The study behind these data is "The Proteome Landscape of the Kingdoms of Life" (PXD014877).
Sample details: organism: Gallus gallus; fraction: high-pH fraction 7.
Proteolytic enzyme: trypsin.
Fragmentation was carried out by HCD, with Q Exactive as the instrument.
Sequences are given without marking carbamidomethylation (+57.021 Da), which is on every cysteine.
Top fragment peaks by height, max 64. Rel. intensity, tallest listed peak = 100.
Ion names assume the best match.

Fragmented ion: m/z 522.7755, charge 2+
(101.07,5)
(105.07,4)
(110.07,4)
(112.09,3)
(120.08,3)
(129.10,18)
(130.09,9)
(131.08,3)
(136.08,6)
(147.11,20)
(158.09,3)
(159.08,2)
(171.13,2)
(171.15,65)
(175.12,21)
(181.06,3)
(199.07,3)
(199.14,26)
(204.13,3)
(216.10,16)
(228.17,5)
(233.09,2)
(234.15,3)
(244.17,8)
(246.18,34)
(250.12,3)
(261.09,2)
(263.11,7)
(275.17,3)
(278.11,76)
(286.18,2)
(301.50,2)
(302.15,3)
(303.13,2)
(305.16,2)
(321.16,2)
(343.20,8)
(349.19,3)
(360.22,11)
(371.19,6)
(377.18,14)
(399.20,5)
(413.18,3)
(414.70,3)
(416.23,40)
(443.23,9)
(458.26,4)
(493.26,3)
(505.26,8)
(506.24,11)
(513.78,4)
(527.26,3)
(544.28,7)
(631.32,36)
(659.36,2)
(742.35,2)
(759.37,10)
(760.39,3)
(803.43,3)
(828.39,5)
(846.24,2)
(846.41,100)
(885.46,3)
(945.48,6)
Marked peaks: {"Q immonium": 101.07, "R-NH3 immonium": 112.09, "y1-NH3": 158.09, "a2": 171.15, "y1": 175.12, "b2": 199.14, "int(SQ)": 216.10, "b3": 286.18, "y3-NH3": 302.15, "y7-H2O 2+": 371.19, "y4-NH3": 399.20, "y8-H2O 2+": 414.70, "y4": 416.23, "y5-NH3": 527.26, "y5": 544.28, "y6": 631.32, "y7-NH3": 742.35, "y7": 759.37, "y8-H2O": 828.39, "y8": 846.41, "y9": 945.48}
Hits:
1) VVSQSQPGSR (very high)
Modified residues: none | Error: +0.5 ppm | Backbone bonds with an ion: 7 of 9 | Observed mass: 1043.536 Da | Order not fixed by the main ion series: P7-S9